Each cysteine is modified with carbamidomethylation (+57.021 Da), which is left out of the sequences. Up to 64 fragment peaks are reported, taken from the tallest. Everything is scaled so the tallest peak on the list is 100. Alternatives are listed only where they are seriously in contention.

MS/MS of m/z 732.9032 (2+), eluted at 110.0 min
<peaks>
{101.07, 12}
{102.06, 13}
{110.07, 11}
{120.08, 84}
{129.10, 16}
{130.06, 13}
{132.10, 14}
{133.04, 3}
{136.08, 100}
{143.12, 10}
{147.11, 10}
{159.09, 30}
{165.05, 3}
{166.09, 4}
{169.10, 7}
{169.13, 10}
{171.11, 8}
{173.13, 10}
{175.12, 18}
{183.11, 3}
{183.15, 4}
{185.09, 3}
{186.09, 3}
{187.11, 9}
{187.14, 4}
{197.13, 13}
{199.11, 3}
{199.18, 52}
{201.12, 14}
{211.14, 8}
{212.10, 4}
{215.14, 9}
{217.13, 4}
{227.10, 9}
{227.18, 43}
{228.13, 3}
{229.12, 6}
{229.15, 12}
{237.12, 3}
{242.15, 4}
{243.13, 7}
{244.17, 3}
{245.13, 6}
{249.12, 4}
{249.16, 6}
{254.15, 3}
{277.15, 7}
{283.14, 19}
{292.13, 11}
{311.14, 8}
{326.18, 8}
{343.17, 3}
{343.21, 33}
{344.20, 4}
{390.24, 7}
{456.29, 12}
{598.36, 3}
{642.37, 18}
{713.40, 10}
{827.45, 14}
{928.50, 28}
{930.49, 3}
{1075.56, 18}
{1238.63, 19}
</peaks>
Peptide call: LLYFTNAWLPAR
Conf.: high
Lower-ranked matches: none
Formula: C72H105N17O16 | Precursor mass error: -0.5 ppm | Backbone bonds with an ion: 9 of 11 | Neutral mass: 1463.792 Da | Residues whose order the peaks leave open: P10-A11
Matched peaks: 175.12 is y1, 343.21 is y3, 456.29 is y4, 642.37 is y5, 713.40 is y6, 827.45 is y7, 928.50 is y8, 1075.56 is y9, 1238.63 is y10, 227.18 is b2, 390.24 is b3, 326.18 is y3-NH3, 199.18 is a2, 169.10 is PA internal, 183.15 is LP-CO internal, 186.09 is NA internal, 211.14 is LP internal, 249.12 is FT internal, 249.16 is LY-CO internal, 277.15 is LY internal, 283.14 is YF-CO internal, 311.14 is YF internal, 120.08 is immonium F, 136.08 is immonium Y, 159.09 is immonium W

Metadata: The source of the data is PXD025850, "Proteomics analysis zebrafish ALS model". This one is from Danio rerio. Larvae lysed, TCA/acetone precipitation, urea, DTT reduction, iodoacetamide alkylation, trypsin digestion, C18 ZipTip cleanup; Easy-nLC II nanoLC on C18 column coupled to Q Exactive, data-dependent top17, 140 min gradient. The sample: material: whole larvae; time: 6 days post fertilization. Digest: trypsin. The mass spectrometer was Q Exactive.